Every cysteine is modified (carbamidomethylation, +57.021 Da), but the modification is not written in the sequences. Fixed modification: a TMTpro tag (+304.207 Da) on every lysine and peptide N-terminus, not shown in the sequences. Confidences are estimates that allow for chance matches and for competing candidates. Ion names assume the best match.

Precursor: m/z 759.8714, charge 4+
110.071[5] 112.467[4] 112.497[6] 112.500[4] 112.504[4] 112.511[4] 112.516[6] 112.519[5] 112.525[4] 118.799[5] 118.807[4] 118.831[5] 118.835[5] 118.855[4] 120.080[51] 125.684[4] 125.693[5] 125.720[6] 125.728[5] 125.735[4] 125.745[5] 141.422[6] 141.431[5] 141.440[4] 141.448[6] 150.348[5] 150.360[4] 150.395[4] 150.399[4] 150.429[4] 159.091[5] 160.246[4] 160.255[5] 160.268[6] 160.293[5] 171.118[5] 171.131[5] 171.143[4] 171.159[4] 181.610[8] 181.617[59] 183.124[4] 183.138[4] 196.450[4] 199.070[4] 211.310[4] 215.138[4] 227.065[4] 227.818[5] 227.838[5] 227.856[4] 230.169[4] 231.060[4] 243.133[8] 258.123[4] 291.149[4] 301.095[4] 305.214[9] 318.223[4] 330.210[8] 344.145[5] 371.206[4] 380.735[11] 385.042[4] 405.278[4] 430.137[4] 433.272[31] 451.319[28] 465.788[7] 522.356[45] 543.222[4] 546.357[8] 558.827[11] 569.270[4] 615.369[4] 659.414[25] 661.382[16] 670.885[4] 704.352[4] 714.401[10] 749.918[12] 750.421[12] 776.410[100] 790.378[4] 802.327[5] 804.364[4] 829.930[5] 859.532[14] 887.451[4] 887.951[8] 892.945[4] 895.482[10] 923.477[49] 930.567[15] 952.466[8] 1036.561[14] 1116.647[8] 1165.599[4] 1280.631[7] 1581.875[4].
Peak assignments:
110.071  immonium H
120.080  immonium F
159.091  immonium W
215.138  internal LE-CO
231.060  internal DD
243.133  internal LE
258.123  internal WA
305.214  whole tag
330.210  y3(2+)
344.145  internal LDD
371.206  internal LWA
380.735  y4(2+)
405.278  a1
433.272  b1
451.319  y1
465.788  y6(2+)
522.356  y2
546.357  b2
558.827  y7(2+)
615.369  y8(2+)
659.414  y3
661.382  b3
670.885  y9-H2O(2+)
714.401  y10-H3PO4(2+)
749.918  y11-H3PO4(2+)
750.421  y11-H3PO4(2+) 13C
776.410  b4
829.930  y12-H3PO4(2+)
859.532  y5
887.451  y13-H3PO4(2+)
887.951  y13-H3PO4(2+) 13C
895.482  a5
923.477  b5
930.567  y6
1036.561  b6
1116.647  y7
1165.599  b7
1280.631  b8
Ranking:
  QLDDFLEDCAS[Phospho]ELWAVTHAK [99%]
Molecular formula: C119[13C]14H205N28[15N]4O44PS | Mass error: -1.0 ppm | From protein: Protein moonraker (KIAA0753, Q2KHM9) | Protein positions: 737-756 | Measured neutral mass: 3035.456 Da

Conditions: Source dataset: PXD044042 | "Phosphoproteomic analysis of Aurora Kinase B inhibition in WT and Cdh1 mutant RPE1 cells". Sampled organism(s): Homo sapiens. Conditions of this sample: strain: RPE1; material: cells; tmt mix: wild type and Cdh1 mutant, barasertib and untreated. The peptides come from proteins digested with trypsin. The measurements used Orbitrap Eclipse as the mass spectrometer and HCD for fragmentation.